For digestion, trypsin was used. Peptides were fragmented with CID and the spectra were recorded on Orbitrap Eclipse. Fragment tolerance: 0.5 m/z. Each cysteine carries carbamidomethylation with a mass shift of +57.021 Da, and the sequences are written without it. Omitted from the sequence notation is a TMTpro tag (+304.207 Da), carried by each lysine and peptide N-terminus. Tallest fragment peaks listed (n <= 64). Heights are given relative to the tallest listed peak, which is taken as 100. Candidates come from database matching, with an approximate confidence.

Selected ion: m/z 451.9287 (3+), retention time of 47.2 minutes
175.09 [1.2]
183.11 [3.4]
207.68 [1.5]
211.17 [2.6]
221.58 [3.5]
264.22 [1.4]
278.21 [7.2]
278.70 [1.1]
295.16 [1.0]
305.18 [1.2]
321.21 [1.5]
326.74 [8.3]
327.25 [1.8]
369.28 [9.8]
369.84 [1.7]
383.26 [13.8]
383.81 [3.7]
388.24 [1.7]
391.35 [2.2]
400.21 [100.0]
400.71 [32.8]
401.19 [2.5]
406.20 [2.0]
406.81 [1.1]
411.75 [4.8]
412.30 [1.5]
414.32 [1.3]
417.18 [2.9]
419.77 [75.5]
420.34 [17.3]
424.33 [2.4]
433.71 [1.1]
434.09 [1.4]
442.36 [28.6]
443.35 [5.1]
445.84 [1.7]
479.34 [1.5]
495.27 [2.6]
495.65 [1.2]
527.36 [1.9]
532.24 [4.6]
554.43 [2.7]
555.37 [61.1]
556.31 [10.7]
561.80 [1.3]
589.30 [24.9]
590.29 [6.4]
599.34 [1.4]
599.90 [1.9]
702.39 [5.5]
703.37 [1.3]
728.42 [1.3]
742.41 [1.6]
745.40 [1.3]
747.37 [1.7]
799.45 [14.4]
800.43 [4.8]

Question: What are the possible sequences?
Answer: HLPIGYHGR
ID confidence: 99%

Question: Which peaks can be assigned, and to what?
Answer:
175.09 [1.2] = n/a
183.11 [3.4] = n/a
207.68 [1.5] = n/a
211.17 [2.6] = n/a
221.58 [3.5] = b1^2
264.22 [1.4] = n/a
278.21 [7.2] = b2^2
278.70 [1.1] = n/a
295.16 [1.0] = n/a
305.18 [1.2] = n/a
321.21 [1.5] = n/a
326.74 [8.3] = b3^2
327.25 [1.8] = n/a
369.28 [9.8] = y3
369.84 [1.7] = n/a
383.26 [13.8] = b4^2
383.81 [3.7] = n/a
388.24 [1.7] = n/a
391.35 [2.2] = n/a
400.21 [100.0] = y7^2
400.71 [32.8] = n/a
401.19 [2.5] = n/a
406.20 [2.0] = n/a
406.81 [1.1] = n/a
411.75 [4.8] = b5^2
412.30 [1.5] = n/a
414.32 [1.3] = n/a
417.18 [2.9] = n/a
419.77 [75.5] = n/a
420.34 [17.3] = n/a
424.33 [2.4] = n/a
433.71 [1.1] = n/a
434.09 [1.4] = n/a
442.36 [28.6] = b1
443.35 [5.1] = b1 M+1
445.84 [1.7] = n/a
479.34 [1.5] = n/a
495.27 [2.6] = n/a
495.65 [1.2] = n/a
527.36 [1.9] = n/a
532.24 [4.6] = y4
554.43 [2.7] = n/a
555.37 [61.1] = b2
556.31 [10.7] = b2 M+1
561.80 [1.3] = n/a
589.30 [24.9] = y5
590.29 [6.4] = n/a
599.34 [1.4] = n/a
599.90 [1.9] = n/a
702.39 [5.5] = y6
703.37 [1.3] = y6 M+1
728.42 [1.3] = n/a
742.41 [1.6] = n/a
745.40 [1.3] = n/a
747.37 [1.7] = n/a
799.45 [14.4] = y7
800.43 [4.8] = y7 M+1

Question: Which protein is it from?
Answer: fumarylacetoacetase (KY5_4722c, A0A291QD69), residues 167 to 175 (shared; other genes: 1).

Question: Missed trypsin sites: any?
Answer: Zero.